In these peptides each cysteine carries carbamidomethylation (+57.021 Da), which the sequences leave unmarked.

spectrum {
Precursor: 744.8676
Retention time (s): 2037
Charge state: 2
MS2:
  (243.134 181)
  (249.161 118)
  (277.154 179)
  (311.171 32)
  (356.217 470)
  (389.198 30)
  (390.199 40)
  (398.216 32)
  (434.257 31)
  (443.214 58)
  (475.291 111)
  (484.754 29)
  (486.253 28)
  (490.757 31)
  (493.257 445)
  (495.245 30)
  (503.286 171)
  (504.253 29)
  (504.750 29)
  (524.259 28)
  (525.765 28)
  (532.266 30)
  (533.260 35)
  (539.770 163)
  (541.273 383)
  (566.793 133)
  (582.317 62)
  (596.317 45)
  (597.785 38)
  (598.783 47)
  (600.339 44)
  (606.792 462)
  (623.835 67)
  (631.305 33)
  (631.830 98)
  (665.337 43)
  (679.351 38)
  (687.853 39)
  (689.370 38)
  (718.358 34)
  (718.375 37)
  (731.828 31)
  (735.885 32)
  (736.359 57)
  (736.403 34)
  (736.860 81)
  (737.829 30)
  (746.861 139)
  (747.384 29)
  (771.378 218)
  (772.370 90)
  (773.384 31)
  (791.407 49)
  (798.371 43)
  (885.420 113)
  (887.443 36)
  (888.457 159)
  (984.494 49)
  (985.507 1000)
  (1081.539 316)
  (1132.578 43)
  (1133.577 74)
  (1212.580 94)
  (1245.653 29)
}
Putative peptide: YIMPVNPFENHK [near certain, 99%]
PTMs: none; Neutral mass: 1487.721 Da
Fragment matches: 398.216 = y3, 771.378 = y6, 885.420 = y7, 443.214 = y7^2, 984.494 = y8, 1081.539 = y9, 541.273 = y9^2, 1212.580 = y10, 606.792 = y10^2, 277.154 = b2, 718.358 = b6, 532.266 = y9-18^2, 597.785 = y10-18^2, 249.161 = a2, 736.359 = p-17^2, 311.171 = internal PVN, 736.860 = p-17^2 M+1
Probable co-eluting peptide: IELFPPGHYLSSK (2+, m/z 744.39): 243.134 = b2, 356.217 = b3, 434.257 = y4, 503.286 = b4, 600.339 = b5, 791.407 = y7, 888.457 = y8, 985.507 = y9, 1132.578 = y10, 1245.653 = y11

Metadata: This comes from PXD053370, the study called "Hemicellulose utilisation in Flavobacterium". The sample derives from Flavobacterium sp. F52. Experimental condition: strain: DSM2064 (UW101); material: whole cells; medium: minimal A medium with glucose. Protease used: trypsin. Data acquired on Orbitrap Fusion.